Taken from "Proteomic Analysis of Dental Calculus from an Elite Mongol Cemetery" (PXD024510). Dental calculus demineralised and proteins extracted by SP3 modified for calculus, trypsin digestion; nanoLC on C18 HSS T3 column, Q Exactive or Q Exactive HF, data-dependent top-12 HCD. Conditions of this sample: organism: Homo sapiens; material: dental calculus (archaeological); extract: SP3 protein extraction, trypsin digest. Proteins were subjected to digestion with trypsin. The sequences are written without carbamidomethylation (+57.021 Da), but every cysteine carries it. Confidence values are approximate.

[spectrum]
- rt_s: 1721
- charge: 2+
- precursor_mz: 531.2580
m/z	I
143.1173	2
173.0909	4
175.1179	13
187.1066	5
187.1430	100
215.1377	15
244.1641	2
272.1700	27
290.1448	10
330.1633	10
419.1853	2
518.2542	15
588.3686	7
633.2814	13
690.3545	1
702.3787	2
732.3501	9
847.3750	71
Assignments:
| m/z | ion |
|---|---|
| 175.1179 | y1 |
| 187.1430 | a2 |
| 215.1377 | b2 |
| 290.1448 | y2 |
| 330.1633 | b3 |
| 419.1853 | y3 |
| 518.2542 | y4 |
| 633.2814 | y5 |
| 732.3501 | y6 |
| 847.3750 | y7 |
Call: TIDVDVEDR
Estimated confidence: high
Lower-ranked matches: none found
Matched intensity: 84%
Bonds covered: 7 of 8
Order not fixed by the main ion series: T1-I2